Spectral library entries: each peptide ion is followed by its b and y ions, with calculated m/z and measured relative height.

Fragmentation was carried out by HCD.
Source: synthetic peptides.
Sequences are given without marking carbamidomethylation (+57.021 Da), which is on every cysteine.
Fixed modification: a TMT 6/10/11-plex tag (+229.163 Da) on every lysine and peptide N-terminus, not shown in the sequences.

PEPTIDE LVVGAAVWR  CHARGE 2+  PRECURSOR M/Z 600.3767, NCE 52
175.119 89 y(1)
343.254 100 b(1)
361.198 14 y(2)
442.323 72 b(2)
460.267 4 y(3)
531.304 4 y(4)
541.391 29 b(3)
598.413 90 b(4)
602.341 2 y(5)
659.362 6 y(6)
669.450 48 b(5)
740.487 12 b(6)
758.431 6 y(7)
857.499 4 y(8)

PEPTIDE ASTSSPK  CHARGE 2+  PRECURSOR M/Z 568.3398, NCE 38
301.207 63 b(1)
376.276 19 y(1)
388.239 28 b(2)
473.328 100 y(2)
489.287 26 b(3)
560.361 46 y(3)
576.319 37 b(4)
647.393 26 y(4)
663.351 57 b(5)
748.440 15 y(5)
835.472 52 y(6)

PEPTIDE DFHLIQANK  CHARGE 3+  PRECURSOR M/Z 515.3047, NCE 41
315.166 64 b(3)++
345.197 43 b(1)
371.708 10 b(4)++
376.276 21 y(1)
490.319 27 y(2)
492.266 100 b(2)
561.356 36 y(3)
629.324 89 b(3)
689.414 22 y(4)
742.409 11 b(4)
802.498 7 y(5)
855.493 1 b(5)

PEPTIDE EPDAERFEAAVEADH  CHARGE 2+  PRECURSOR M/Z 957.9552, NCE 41
156.077 100 y(1)
271.104 29 y(2)
342.141 12 y(3)
359.213 64 b(1)
456.266 2 b(2)
471.183 7 y(4)
570.252 3 y(5)
571.292 38 b(3)
602.296 9 b(8)++
637.814 7 b(9)++
641.289 1 y(6)
642.330 12 b(4)
673.333 11 b(10)++
712.326 1 y(7)
722.867 4 b(11)++
771.372 10 b(5)
787.388 9 b(12)++
822.907 3 b(13)++
880.420 6 b(14)++
1144.538 2 y(10)
1203.584 3 b(8)
1344.618 3 y(12)
1345.659 4 b(10)
1556.698 3 y(14)
1573.770 2 b(12)

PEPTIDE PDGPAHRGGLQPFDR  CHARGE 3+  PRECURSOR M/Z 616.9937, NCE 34
175.119 100 y(1)
290.146 4 y(2)
402.714 3 b(6)++
437.214 2 y(3)
442.250 59 b(2)
445.230 1 y(8)++
480.764 4 b(7)++
499.271 18 b(3)
509.275 1 b(8)++
523.281 4 y(9)++
534.267 24 y(4)
537.786 6 b(9)++
591.810 3 y(10)++
594.328 20 b(10)++
596.324 7 b(4)
658.357 30 b(11)++
662.326 4 y(5)
667.361 28 b(5)
675.855 5 y(12)++
704.366 90 y(13)++
706.883 2 b(12)++
761.879 3 y(14)++
775.410 5 y(6)
780.418 3 b(13)++
804.420 6 b(6)
832.431 9 y(7)
837.931 23 b(14)++
889.453 46 y(8)
1074.564 2 b(9)

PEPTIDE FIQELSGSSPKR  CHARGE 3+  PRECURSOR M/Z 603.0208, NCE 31
175.119 22 y(1)
315.218 11 y(3)++
358.734 8 y(4)++
377.239 35 b(1)
402.250 3 y(5)++
430.761 16 y(6)++
474.277 19 y(7)++
490.323 27 b(2)
530.819 100 y(8)++
595.341 16 y(9)++
618.381 30 b(3)
629.430 5 y(3)
659.370 49 y(10)++
715.912 76 y(11)++
747.424 84 b(4)
816.972 43 b(11)++
860.508 32 b(5)
947.547 24 y(7)
1004.561 5 b(7)
1060.631 5 y(8)
1091.593 3 b(8)
1178.625 5 b(9)
1189.674 3 y(9)

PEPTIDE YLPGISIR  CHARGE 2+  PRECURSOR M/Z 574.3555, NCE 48
175.119 98 y(1)
288.203 11 y(2)
321.700 1 y(6)++
375.235 8 y(3)
393.234 100 b(1)
488.319 2 y(4)
506.318 57 b(2)
545.341 5 y(5)
603.370 3 b(3)
642.393 20 y(6)
660.392 35 b(4)
755.477 5 y(7)
773.476 4 b(5)
860.508 2 b(6)

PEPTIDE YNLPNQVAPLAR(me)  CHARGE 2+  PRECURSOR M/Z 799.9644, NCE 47
189.135 55 y(1)
260.172 5 y(2)
393.234 64 b(1)
470.309 12 y(4)
507.276 100 b(2)
541.346 8 y(5)
620.361 51 b(3)
640.414 3 y(6)
717.413 1 b(4)
768.473 2 y(7)
831.456 10 b(5)
882.516 2 y(8)
959.515 8 b(6)
979.568 10 y(9)
1058.583 2 b(7)
1092.652 2 y(10)

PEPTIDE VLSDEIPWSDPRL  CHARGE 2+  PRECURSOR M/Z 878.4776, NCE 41
288.203 2 y(2)
329.239 21 b(1)
385.256 100 y(3)
442.323 9 b(2)
529.355 4 b(3)
644.382 28 b(4)
773.424 36 b(5)
870.447 2 y(7)
886.508 8 b(6)
983.531 1 y(8)
1371.699 1 b(10)

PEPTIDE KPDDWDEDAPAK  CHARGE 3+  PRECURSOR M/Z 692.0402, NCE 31
272.686 21 y(3)++
294.218 16 b(1)++
308.205 2 y(4)++
376.276 15 y(1)
400.258 57 b(3)++
447.313 10 y(2)
457.771 100 b(4)++
544.366 80 y(3)
550.811 9 b(5)++
587.428 15 b(1)
608.324 63 b(6)++
615.403 53 y(4)
672.845 24 b(7)++
730.359 96 b(8)++
744.346 3 y(11)++
765.877 57 b(9)++
799.508 2 b(3)
814.404 2 b(10)++
849.922 3 b(11)++
859.472 14 y(6)
914.535 2 b(4)
974.499 5 y(7)
1160.578 11 y(8)
1275.605 5 y(9)
1487.685 1 y(11)

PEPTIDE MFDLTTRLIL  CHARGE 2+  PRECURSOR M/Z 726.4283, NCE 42
132.102 7 y(1)
245.186 7 y(2)
361.211 36 b(1)
508.279 13 b(2)
514.371 11 y(4)
547.797 29 b(7)++
604.339 6 b(8)++
615.419 7 y(5)
623.306 100 b(3)
716.466 27 y(6)
736.390 40 b(4)
829.551 58 y(7)
837.438 29 b(5)
938.485 8 b(6)
944.578 7 y(8)
1091.646 14 y(9)

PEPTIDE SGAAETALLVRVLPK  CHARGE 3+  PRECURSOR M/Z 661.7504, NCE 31
237.168 5 y(2)++
293.710 2 y(3)++
317.202 19 b(1)
374.224 6 b(2)
376.276 13 y(1)
421.295 5 y(5)++
445.261 9 b(3)
470.829 5 y(6)++
473.328 100 y(2)
516.298 7 b(4)
527.371 5 y(7)++
583.913 4 y(8)++
586.413 27 y(3)
619.432 7 y(9)++
645.341 31 b(5)
649.885 45 b(11)++
669.955 53 y(10)++
685.481 29 y(4)
699.419 15 b(12)++
734.477 9 y(11)++
746.388 8 b(6)
755.961 32 b(13)++
769.995 18 y(12)++
804.488 3 b(14)++
805.514 10 y(13)++
817.425 26 b(7)
834.024 37 y(14)++
841.582 3 y(5)
930.509 36 b(8)
940.651 3 y(6)
1043.593 16 b(9)
1053.735 3 y(7)
1142.662 4 b(10)
1510.915 3 b(13)

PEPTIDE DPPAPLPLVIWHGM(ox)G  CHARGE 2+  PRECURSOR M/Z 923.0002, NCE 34
280.096 3 y(3)
345.197 100 b(1)
417.155 36 y(4)
442.250 10 b(2)
603.234 14 y(5)
610.340 37 b(4)
716.318 6 y(6)
750.905 7 y(14)++
783.456 6 b(12)++
811.966 9 b(13)++
820.477 55 b(6)
885.484 3 b(14)++
1025.524 6 y(9)
1030.613 19 b(8)
1129.682 29 b(9)
1235.661 3 y(11)
1242.766 28 b(10)
1428.845 10 b(11)
1500.803 8 y(14)

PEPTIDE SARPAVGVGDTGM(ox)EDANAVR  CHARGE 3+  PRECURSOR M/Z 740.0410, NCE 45
175.119 75 y(1)
272.674 9 b(3)++
274.187 9 y(2)
317.202 16 b(1)
321.200 2 b(4)++
345.224 9 y(3)
356.719 6 b(5)++
388.239 16 b(2)
406.253 4 b(6)++
434.764 16 b(7)++
459.267 9 y(4)
484.298 10 b(8)++
512.809 11 b(9)++
530.305 100 y(5)
544.340 10 b(3)
570.322 80 b(10)++
620.846 14 b(11)++
645.331 26 y(6)
649.357 42 b(12)++
712.430 5 b(5)
722.874 2 b(13)++
774.374 20 y(7)
811.499 3 b(6)
844.909 3 b(15)++
868.520 9 b(7)
1024.610 3 b(9)
1139.637 14 b(10)
1240.685 2 b(11)
1297.706 3 b(12)